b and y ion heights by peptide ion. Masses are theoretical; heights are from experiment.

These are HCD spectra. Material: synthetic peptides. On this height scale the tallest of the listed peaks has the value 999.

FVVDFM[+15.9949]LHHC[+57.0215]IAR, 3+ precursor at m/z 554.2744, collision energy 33
175.119: I = 999 y1
246.156: I = 108 y2
247.144: I = 451 b2
519.271: I = 291 y4
527.258: I = 142 y8(2+)
600.792: I = 402 y9(2+)
656.330: I = 764 y5
658.305: I = 520 y10(2+)
707.840: I = 966 y11(2+)
708.334: I = 909 b11(2+)
757.374: I = 136 y12(2+)
793.389: I = 408 y6
906.473: I = 164 y7

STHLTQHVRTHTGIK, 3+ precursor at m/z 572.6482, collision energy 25
147.113: I = 110 y1
189.087: I = 94 b2
326.146: I = 253 b3
403.201: I = 25 b7(2+)
439.230: I = 174 b4
588.833: I = 44 y10(2+)
639.357: I = 743 y11(2+)
695.899: I = 999 y12(2+)
728.874: I = 161 b13(2+)
764.429: I = 501 y13(2+)
785.416: I = 342 b14(2+)

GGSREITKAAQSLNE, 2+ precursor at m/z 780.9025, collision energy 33
148.060: I = 70 y1
202.082: I = 17 b3
262.103: I = 871 y2
358.183: I = 293 b4
375.187: I = 147 y3
415.230: I = 77 b8(2+)
450.749: I = 321 b9(2+)
462.219: I = 160 y4
486.267: I = 375 b10(2+)
487.226: I = 275 b5
550.296: I = 466 b11(2+)
590.278: I = 163 y5
593.812: I = 506 b12(2+)
600.310: I = 853 b6
650.354: I = 582 b13(2+)
661.315: I = 103 y6
701.358: I = 941 b7
707.376: I = 910 b14(2+)
732.352: I = 60 y7
829.453: I = 999 b8
860.447: I = 125 y8
900.490: I = 696 b9
961.495: I = 121 y9
971.527: I = 657 b10
1099.585: I = 623 b11
1186.617: I = 145 b12
1299.702: I = 129 b13

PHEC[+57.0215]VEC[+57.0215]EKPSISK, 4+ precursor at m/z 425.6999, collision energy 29
147.113: I = 212 y1
234.145: I = 336 y2
235.119: I = 530 b2
262.600: I = 190 b4(2+)
266.160: I = 72 y5(2+)
316.832: I = 41 y8(3+)
330.208: I = 58 y6(2+)
347.229: I = 63 y3
364.162: I = 141 b3
394.729: I = 35 y7(2+)
434.261: I = 60 y4
474.745: I = 999 y8(2+)
524.192: I = 878 b4
531.314: I = 497 y5
539.266: I = 609 y9(2+)
588.800: I = 81 y10(2+)
623.261: I = 312 b5
659.409: I = 144 y6
752.303: I = 41 b6
788.451: I = 91 y7

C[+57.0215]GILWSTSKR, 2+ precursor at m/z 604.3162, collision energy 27
175.119: I = 179 y1
218.059: I = 286 b2
303.214: I = 148 y2
331.143: I = 999 b3
382.706: I = 27 y6(2+)
390.246: I = 30 y3
439.248: I = 74 y7(2+)
444.228: I = 203 b4
491.294: I = 93 y4
495.790: I = 78 y8(2+)
524.301: I = 60 y9(2+)
578.326: I = 672 y5
630.307: I = 60 b5
764.405: I = 921 y6
877.489: I = 899 y7
990.573: I = 85 y8

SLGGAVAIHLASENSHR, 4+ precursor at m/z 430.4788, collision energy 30
156.593: I = 11 y2(2+)
175.119: I = 191 y1
201.123: I = 437 b2
257.130: I = 119 y4(2+)
258.145: I = 13 b3
312.178: I = 117 y2
321.651: I = 13 y5(2+)
350.841: I = 62 y9(3+)
365.167: I = 59 y6(2+)
388.535: I = 38 y10(3+)
399.210: I = 144 y3
400.686: I = 45 y7(2+)
412.214: I = 70 y11(3+)
445.237: I = 170 y12(3+)
457.228: I = 75 y8(2+)
468.916: I = 13 y13(3+)
487.923: I = 13 y14(3+)
513.253: I = 234 y4
525.757: I = 999 y9(2+)
582.299: I = 237 y10(2+)
617.818: I = 926 y11(2+)
642.295: I = 128 y5
667.352: I = 472 y12(2+)
702.871: I = 125 y13(2+)
729.327: I = 435 y6
759.892: I = 37 y15(2+)
800.365: I = 913 y7
913.449: I = 584 y8
1050.508: I = 177 y9

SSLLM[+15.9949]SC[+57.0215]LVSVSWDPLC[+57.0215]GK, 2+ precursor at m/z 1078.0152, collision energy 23
147.113: I = 15 y1
204.134: I = 105 y2
288.155: I = 27 b3
364.165: I = 130 y3
401.239: I = 75 b4
548.275: I = 107 b5
574.302: I = 631 y5
635.307: I = 34 b6
689.329: I = 281 y6
795.338: I = 73 b7
875.408: I = 191 y7
877.899: I = 28 y15(2+)
908.422: I = 179 b8
934.441: I = 141 y16(2+)
962.440: I = 999 y8
990.983: I = 35 y17(2+)
1007.490: I = 510 b9
1061.508: I = 203 y9
1094.522: I = 72 b10
1148.541: I = 785 y10
1193.590: I = 175 b11
1247.609: I = 227 y11
1280.622: I = 30 b12
1360.693: I = 92 y12
1581.729: I = 95 b14
1607.756: I = 35 y14

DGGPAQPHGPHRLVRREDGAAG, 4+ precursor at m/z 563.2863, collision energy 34
147.076: I = 15 y2
173.056: I = 205 b2
230.077: I = 75 b3
275.135: I = 2 y4
327.130: I = 14 b4
398.167: I = 23 b5
409.183: I = 5 b9(2+)
478.596: I = 10 y13(3+)
497.603: I = 29 y14(3+)
522.283: I = 9 y10(2+)
526.226: I = 8 b6
526.239: I = 8 b11(2+)
543.289: I = 69 y15(3+)
575.640: I = 999 y16(3+)
600.334: I = 7 y11(2+)
618.326: I = 187 y17(3+)
620.994: I = 8 b17(3+)
642.005: I = 407 y18(3+)
659.337: I = 4 b18(3+)
674.356: I = 479 y19(3+)
693.363: I = 205 y20(3+)
710.366: I = 7 b14(2+)
712.370: I = 72 y21(3+)
717.390: I = 16 y13(2+)
745.900: I = 38 y14(2+)
814.430: I = 11 y15(2+)
862.956: I = 55 y16(2+)
926.986: I = 6 y17(2+)
962.504: I = 8 y18(2+)

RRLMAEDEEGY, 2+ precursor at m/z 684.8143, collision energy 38
182.081: I = 213 y1
239.103: I = 132 y2
313.210: I = 24 b2
314.689: I = 23 b5(2+)
368.145: I = 7 y3
379.211: I = 137 b6(2+)
436.724: I = 999 b7(2+)
501.245: I = 174 b8(2+)
565.767: I = 128 b9(2+)
594.277: I = 62 b10(2+)
628.371: I = 9 b5
757.414: I = 29 b6
872.441: I = 46 b7
1001.483: I = 8 b8
1212.520: I = 9 y10

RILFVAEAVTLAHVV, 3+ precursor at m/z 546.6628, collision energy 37
118.086: I = 53 y1
217.155: I = 56 y2
315.210: I = 47 b5(2+)
350.729: I = 87 b6(2+)
354.214: I = 397 y3
383.277: I = 127 b3
415.250: I = 81 b7(2+)
425.251: I = 283 y4
530.345: I = 711 b4
538.335: I = 190 y5
629.413: I = 820 b5
639.382: I = 474 y6
700.450: I = 784 b6
738.451: I = 106 y7
809.488: I = 81 y8
829.493: I = 999 b7
900.530: I = 542 b8
999.599: I = 67 b9

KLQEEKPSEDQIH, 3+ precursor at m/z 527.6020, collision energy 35
156.077: I = 999 y1
242.186: I = 75 b2
269.161: I = 105 y2
370.245: I = 74 b3
397.219: I = 39 y3
413.190: I = 450 y7(2+)
427.243: I = 36 b7(2+)
470.759: I = 11 b8(2+)
477.238: I = 42 y8(2+)
499.287: I = 51 b4
512.246: I = 97 y4
535.280: I = 32 b9(2+)
541.759: I = 25 y9(2+)
592.793: I = 85 b10(2+)
606.281: I = 38 y10(2+)
628.330: I = 128 b5
641.289: I = 92 y5
656.823: I = 73 b11(2+)
670.310: I = 250 y11(2+)
713.365: I = 40 b12(2+)
726.852: I = 202 y12(2+)
728.321: I = 207 y6
756.425: I = 152 b6
825.374: I = 436 y7
953.469: I = 30 y8
1082.511: I = 16 y9
1211.554: I = 17 y10
1312.638: I = 11 b11